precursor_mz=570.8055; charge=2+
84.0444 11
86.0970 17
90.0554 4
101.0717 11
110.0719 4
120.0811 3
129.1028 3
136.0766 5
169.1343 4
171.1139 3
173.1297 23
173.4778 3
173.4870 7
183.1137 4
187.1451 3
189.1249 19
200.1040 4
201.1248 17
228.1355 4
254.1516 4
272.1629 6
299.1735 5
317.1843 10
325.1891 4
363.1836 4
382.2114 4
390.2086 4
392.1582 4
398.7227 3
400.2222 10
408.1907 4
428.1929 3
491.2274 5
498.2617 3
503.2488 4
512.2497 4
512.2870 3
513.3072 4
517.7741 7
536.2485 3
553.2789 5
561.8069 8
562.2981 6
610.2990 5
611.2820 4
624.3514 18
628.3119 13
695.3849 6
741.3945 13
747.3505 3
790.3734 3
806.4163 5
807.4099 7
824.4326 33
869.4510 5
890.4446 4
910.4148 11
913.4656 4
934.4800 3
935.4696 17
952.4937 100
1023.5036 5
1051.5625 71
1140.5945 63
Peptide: SLAQGNGPVQVA
Match confidence: 0.99
Modified residues: none | Elemental formula: C48H81N15O17 | Mass error: +2.6 ppm | Bond coverage: 7 of 11 | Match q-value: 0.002 | Source protein: Nuclear respiratory factor 1 (NRF1, Q16656) | Location: 465-476 | Order taken from the database: S1-L2, G5-G7, P8-V9
Peak assignments:
  84.0444 imm Q-NH3
  86.0970 imm L/I
  90.0554 y1
  101.0717 imm Q
  171.1139 y2-H2O
  173.1297 a2
  183.1137 b2-H2O
  189.1249 y2
  200.1040 int. AQ
  201.1248 b2
  228.1355 int. VQ
  254.1516 b3-H2O
  272.1629 b3
  299.1735 y3-H2O
  317.1843 y3
  325.1891 int. PVQ
  382.2114 b4-H2O
  400.2222 b4
  513.3072 y5
  553.2789 b6-H2O
  561.8069 prec-H2O²⁺
  562.2981 prec-NH3²⁺
  610.2990 b7-H2O
  611.2820 b7-NH3
  628.3119 b7
  741.3945 y8
  806.4163 b9-H2O
  807.4099 b9-NH3
  824.4326 b9
  869.4510 y9
  934.4800 b10-H2O
  935.4696 b10-NH3
  952.4937 b10
  1051.5625 b11

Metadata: Sample organism: Homo sapiens. Sample details: run type: fraction series; strain: SK-N-MC expressing HLA-A*02:01; material: cells; health: Ewing sarcoma; treatment: untreated; extract: HLA class I peptides (bb7.2 immunoprecipitation); fraction: 3. No protease was used to prepare these peptides. Instrument of acquisition: Orbitrap Fusion.